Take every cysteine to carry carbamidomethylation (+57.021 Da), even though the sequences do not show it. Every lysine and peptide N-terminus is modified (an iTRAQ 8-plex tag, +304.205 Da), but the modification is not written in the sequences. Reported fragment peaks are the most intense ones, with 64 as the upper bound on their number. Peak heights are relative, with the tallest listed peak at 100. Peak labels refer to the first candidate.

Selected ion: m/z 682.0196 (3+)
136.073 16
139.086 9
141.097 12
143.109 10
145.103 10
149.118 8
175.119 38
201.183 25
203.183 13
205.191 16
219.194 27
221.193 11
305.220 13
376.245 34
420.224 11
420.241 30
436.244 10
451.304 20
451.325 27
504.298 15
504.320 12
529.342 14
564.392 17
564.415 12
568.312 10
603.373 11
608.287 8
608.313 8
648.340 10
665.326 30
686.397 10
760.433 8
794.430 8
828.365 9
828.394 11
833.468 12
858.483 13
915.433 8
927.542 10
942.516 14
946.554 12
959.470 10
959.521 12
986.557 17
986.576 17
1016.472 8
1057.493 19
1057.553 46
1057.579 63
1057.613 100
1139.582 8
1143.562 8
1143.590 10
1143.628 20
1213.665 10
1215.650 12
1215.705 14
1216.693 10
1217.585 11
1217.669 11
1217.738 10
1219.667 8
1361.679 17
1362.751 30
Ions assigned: 451.325 = y1, 564.392 = y2, 927.542 = y5, 1216.693 = y8, 420.241 = b1, 608.313 = b3, 665.326 = b4, 828.394 = b5, 915.433 = b6, 1016.472 = b7, 136.073 = immonium Y
Ranking: {"DMGGYSTTTDFIK": "99%"}
Modifications: only the fixed ones; Calculated mass: 2043.0444 Da; Precursor error: -3.6 ppm; Share of listed intensity explained: 16%; Bonds covered: 9 of 12; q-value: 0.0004; From protein: Isocitrate dehydrogenase [NAD] subunit, mitochondrial (IDH3B, A0ABI7Z059); Precursor neutral mass: 2043.037 Da; Residues whose order the peaks leave open: M2-G3, T9-F11

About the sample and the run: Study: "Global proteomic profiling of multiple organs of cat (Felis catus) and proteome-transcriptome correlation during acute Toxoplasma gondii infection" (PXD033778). The material is from Felis catus. Sample details: time: 7 days post-infection. Cleavage enzyme: trypsin. The mass spectrometer was TripleTOF 5600.